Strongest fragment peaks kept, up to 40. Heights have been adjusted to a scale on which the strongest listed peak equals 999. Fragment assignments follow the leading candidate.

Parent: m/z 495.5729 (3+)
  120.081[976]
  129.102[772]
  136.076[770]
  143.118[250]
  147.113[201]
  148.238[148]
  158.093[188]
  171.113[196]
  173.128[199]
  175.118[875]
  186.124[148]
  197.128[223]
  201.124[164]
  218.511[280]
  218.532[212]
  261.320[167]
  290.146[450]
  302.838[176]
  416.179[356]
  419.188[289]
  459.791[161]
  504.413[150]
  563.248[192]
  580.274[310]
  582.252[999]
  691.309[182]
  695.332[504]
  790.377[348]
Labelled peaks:
- 120.08: immonium F
- 136.08: immonium Y
- 158.09: y1-NH3
- 175.12: y1
- 186.12: b2
- 290.15: y2
- 416.18: b4
- 419.19: y3
- 563.25: b5
- 582.25: y4
- 691.31: b6
- 695.33: y5
- 790.38: b7
Peptide: KGDDFQVIYEDR
Assignment confidence: very high, 99%
Mods: none
Chemical formula: C65H97N17O23
Calculated mass: 1483.6943 Da
Bonds covered: 9 of 11
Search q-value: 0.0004
Observed mass: 1483.697 Da
Order not fixed by the main ion series: K1-G2

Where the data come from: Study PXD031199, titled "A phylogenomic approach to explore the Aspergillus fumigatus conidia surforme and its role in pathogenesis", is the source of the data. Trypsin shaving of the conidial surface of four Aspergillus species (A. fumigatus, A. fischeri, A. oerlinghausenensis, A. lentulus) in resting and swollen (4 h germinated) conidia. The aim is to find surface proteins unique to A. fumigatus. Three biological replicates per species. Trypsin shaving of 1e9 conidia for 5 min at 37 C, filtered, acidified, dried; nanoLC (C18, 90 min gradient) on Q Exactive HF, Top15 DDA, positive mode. Conditions of this sample: material: conidial surface peptides (trypsin shaving); medium: potato dextrose agar. Enzyme used for proteolysis: trypsin. Analysis was carried out on Q Exactive HF.